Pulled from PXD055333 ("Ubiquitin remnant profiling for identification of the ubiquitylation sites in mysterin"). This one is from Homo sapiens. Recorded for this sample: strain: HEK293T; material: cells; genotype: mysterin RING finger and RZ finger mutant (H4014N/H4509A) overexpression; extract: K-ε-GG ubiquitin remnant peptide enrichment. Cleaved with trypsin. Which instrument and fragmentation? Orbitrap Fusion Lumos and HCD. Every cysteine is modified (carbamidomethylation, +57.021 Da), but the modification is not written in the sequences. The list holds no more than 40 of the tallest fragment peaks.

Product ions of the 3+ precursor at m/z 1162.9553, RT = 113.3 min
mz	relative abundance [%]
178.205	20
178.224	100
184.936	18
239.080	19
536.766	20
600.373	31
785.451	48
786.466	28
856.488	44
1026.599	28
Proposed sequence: GYSFSLTTFSPSGKLVQIEYALAAVAGGAPSVGIK (confidence 60%)
Measured neutral mass: 3485.844 Da
Fragment assignments:
600.373 y6
785.451 y9
856.488 y10
1026.599 y12